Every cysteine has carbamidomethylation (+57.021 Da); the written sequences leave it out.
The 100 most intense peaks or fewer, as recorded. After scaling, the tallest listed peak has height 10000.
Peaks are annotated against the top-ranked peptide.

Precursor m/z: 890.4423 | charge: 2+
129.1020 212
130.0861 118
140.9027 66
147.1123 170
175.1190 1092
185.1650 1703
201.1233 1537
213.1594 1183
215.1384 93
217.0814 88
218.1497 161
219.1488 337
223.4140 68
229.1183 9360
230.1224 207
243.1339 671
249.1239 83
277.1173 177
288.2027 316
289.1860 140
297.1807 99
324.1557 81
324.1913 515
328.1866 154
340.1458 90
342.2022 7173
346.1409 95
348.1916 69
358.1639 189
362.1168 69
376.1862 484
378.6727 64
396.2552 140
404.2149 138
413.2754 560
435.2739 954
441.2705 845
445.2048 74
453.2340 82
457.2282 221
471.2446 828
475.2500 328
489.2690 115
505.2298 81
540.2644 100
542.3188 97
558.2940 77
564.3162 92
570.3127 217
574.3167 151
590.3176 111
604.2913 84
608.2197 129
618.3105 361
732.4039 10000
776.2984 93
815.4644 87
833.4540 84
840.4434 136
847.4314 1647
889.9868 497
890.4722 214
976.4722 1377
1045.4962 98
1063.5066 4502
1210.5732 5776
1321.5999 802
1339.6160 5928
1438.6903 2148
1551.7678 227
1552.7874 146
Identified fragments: y1 = 175.12; y2 = 288.20; y3 = 435.27; y4 = 564.32; y6 = 732.40; y7 = 847.43; y8 = 976.47; y9 = 1063.51; y10 = 1210.57; y11 = 1339.62; y12 = 1438.69; y13 = 1551.77; b2 = 229.12; b3 = 342.20; b4 = 441.27; b5 = 570.31; y9-H2O = 1045.50; y11-H2O = 1321.60; b3-H2O = 324.19; a2 = 201.12; a4 = 413.28; a5 = 542.32; LV-CO internal = 185.17; LV internal = 213.16; EL-CO internal = 215.14; SE internal = 217.08; EL internal = 243.13; EF-CO internal = 249.12; EF internal = 277.12; VEF internal = 376.19; PAEF internal = 445.20; ELVE internal = 471.24; LVEF internal = 489.27; PAEFI internal = 558.29; b2 M+1 = 230.12
Call: VELVEFSEDPAEFIR
P(correct): 99%
Modified residues: none; Molecular formula: C81H122N18O27; Monoisotopic mass: 1778.8727 Da; Precursor mass error: -1.5 ppm; Bond coverage: 12 of 14; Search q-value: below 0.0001; Protein match: Probable transcription termination protein NusA (nusA, A0A060HPV4); Location: 68-82; Organism: Nitrososphaera viennensis; Measured neutral mass: 1778.870 Da; Stretches of unproven order: V1-E2, P10-A11

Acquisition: The sample comes from Nitrososphaera viennensis EN76. Experimental condition: strain: EN76; material: cells; treatment: copper limitation (TETA chelator); time: 13 days; extract: TRIzol protein extract. Peptides were produced with trypsin as the protease. Note that the instrument was Q Exactive Plus. Multiply charged fragments may be listed at their singly charged m/z, since the data were charge-deconvoluted.